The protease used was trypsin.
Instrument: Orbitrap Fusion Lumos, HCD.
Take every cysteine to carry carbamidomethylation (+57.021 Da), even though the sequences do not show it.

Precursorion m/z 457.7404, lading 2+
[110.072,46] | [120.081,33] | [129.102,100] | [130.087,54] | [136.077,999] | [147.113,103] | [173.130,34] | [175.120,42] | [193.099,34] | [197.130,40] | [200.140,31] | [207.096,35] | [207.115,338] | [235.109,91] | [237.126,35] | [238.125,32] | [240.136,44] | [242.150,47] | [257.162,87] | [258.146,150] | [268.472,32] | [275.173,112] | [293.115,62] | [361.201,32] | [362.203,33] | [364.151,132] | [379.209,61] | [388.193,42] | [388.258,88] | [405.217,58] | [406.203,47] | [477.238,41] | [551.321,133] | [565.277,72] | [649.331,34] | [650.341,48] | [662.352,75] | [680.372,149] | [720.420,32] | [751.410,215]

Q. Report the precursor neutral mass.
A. Taking the proton mass 1.00728 off the m/z and then multiplying by 2 gives 913.466 Da.

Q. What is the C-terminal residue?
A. The residue is lysine (K).

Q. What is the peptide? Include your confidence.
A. YAEYLQK 99%

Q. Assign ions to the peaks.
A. [(147.113, "y1"), (275.173, "y2"), (388.258, "y3"), (551.321, "y4"), (680.372, "y5"), (751.410, "y6"), (235.109, "b2"), (364.151, "b3"), (129.102, "y1-18"), (130.087, "y1-17"), (257.162, "y2-18"), (258.146, "y2-17"), (662.352, "y5-18"), (207.115, "a2"), (242.150, "int. LQ"), (293.115, "int. EY"), (405.217, "int. YLQ"), (406.203, "int. EYL"), (477.238, "int. AEYL"), (136.077, "imm. Y")]

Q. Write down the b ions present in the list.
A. b2 and b3.

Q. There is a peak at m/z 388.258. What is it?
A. m/z 388.258 represents y3, namely the last 3 residues (LQK), charge 1+.

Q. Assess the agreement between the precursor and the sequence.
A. m/z (calc) = 457.7345; error = +12.8 ppm.